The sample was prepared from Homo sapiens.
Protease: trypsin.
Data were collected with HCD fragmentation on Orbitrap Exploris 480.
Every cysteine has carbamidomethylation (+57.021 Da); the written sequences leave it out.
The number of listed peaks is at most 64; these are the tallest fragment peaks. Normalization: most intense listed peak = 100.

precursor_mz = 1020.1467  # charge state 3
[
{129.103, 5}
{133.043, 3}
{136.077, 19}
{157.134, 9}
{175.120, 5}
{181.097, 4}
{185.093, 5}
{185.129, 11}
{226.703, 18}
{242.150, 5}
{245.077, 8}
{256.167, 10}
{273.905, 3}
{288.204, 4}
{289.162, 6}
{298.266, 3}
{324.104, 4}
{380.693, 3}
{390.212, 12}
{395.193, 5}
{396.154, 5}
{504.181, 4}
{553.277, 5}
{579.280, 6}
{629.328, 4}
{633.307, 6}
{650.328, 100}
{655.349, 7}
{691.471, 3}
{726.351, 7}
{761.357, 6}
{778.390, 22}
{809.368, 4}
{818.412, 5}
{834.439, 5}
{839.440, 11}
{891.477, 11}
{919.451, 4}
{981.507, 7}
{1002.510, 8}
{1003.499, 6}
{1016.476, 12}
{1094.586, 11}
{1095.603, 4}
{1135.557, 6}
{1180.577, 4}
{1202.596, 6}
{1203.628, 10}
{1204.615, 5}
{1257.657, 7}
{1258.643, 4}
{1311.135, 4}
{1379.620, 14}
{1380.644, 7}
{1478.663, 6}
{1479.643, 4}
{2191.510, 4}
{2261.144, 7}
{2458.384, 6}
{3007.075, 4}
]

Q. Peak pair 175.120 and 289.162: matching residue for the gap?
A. The step is 114.042; asparagine (N) has residue mass 114.043 and matches it.

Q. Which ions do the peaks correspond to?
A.
immonium C(cam)	133.043
immonium Y	136.077
a2	157.134
y1	175.120
internal-PS	185.093
b2	185.129
internal-LQ	242.150
internal-DE	245.077
b3	256.167
y2	289.162
internal-YC	324.104
y6-H2O(2+)	380.693
y3	390.212
internal-PPAE	395.193
internal-CVDE	504.181
y4	553.277
internal-PSPPAE	579.280
y5-NH3	633.307
y5	650.328
internal-PPAEFI	655.349
y6-NH3	761.357
y6	778.390
b9	834.439
y7	891.477
b10	981.507
y8-H2O	1002.510
y8-NH3	1003.499
b11	1094.586
y9	1135.557
b12	1257.657
y11	1379.620
y12	1478.663

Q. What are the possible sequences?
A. ALAPSPPAEFIYYCVDEDELQPYTNR
Conf.: 99%